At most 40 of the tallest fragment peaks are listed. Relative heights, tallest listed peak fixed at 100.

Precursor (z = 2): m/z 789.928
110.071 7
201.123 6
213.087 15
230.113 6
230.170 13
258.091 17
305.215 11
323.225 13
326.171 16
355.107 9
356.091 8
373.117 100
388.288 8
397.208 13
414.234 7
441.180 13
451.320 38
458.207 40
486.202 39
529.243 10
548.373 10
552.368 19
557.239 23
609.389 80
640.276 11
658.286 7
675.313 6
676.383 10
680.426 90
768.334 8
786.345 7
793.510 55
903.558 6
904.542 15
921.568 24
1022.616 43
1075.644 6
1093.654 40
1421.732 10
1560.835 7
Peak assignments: y1 +K(tmtpro) = 451.320, y2 +T = 552.368, y3 +G = 609.389, y4 +A = 680.426, y5 +L = 793.510, y6 +Q = 921.568, y7 +T = 1022.616, y8 +A = 1093.654, b2 +C(cam)P = 258.091, b3 +D = 373.117, b4 +I = 486.202, b5 +A = 557.239, b6 +T = 658.286, b7 +Q = 786.345, y6-18 = 903.558, y6-17 = 904.542, y8-18 = 1075.644, b3-18 = 355.107, b6-18 = 640.276, b7-18 = 768.334, a4 = 458.207, a5 = 529.243, int(PD) = 213.087, int(TQ) = 230.113, int(PDI) = 326.171, int(PDIA) = 397.208, int(IATQ) = 414.234, cleaved tag = 305.215
Match: C(cam)PDIATQLAGTK(tmtpro)
Certainty: almost certain, 99%
Mods: carbamidomethylation on C1 and a TMTpro tag on K12; Elemental formula: C61[13C]7H116N16[15N]2O22S; Intensity explained: 87%; Bonds covered: 10 of 11; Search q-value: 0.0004; Protein's organism: Rattus norvegicus; Residues the ladder does not order: C1-P2

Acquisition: Species of origin: Rattus norvegicus. Sample conditions: material: hippocampus; time: young adult (8 weeks old at start); tmt mix: ethanol gavage and water gavage rats; fraction: 20. Proteolysis: trypsin. Spectrometer: Q Exactive HF.